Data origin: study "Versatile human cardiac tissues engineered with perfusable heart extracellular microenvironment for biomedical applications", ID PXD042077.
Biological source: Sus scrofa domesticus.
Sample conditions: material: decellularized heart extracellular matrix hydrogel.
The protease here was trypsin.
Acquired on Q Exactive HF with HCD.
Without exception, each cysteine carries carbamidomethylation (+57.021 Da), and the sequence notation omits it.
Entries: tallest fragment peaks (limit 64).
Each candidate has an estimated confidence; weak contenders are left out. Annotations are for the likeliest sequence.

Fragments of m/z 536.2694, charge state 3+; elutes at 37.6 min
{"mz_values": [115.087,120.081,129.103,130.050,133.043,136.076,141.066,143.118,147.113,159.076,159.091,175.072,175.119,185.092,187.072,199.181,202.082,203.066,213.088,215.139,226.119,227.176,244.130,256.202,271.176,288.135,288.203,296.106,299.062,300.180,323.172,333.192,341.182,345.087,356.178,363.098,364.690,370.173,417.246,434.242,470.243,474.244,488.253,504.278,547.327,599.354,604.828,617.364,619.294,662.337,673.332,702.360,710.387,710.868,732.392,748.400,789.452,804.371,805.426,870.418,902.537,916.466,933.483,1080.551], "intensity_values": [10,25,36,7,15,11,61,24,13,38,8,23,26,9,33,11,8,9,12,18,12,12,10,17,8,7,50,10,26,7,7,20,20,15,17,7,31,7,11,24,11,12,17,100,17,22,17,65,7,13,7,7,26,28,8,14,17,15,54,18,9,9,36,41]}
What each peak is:
| m/z | ion |
|---|---|
| 175.119 | y_1+ +R |
| 288.203 | y_2+ +L |
| 417.246 | y_3+ +E |
| 504.278 | y_4+ +S |
| 617.364 | y_5+ +I |
| 748.400 | y_6+ +M |
| 805.426 | y_7+ +G |
| 933.483 | y_8+ +Q |
| 1080.551 | y_9+ +F |
| 604.828 | y_10++ +K |
| 662.337 | y_11++ +D |
| 710.868 | y_12++ +P |
| 474.244 | y_12+++ |
| 187.072 | b_2+ +AD |
| 271.176 | y_2-NH3+ |
| 244.130 | y_4-NH3++ |
| 599.354 | y_5-H2O+ |
| 300.180 | y_5-H2O++ |
| 916.466 | y_8-NH3+ |
| 702.360 | y_12-NH3++ |
| 159.076 | a_2+ |
| 185.092 | int DP-CO |
| 213.088 | int DP |
| 341.182 | int PDK |
| 488.253 | int PDKF |
| 673.332 | int PDKFQG |
| 120.081 | F immonium |
Sequence: ADPDKFQGMISELR (confident)
Modifications: none | Formula: C69H111N19O23S | Error: +2.7 ppm | Backbone bonds with an ion: 12 of 13 | Order taken from the database: A1-D2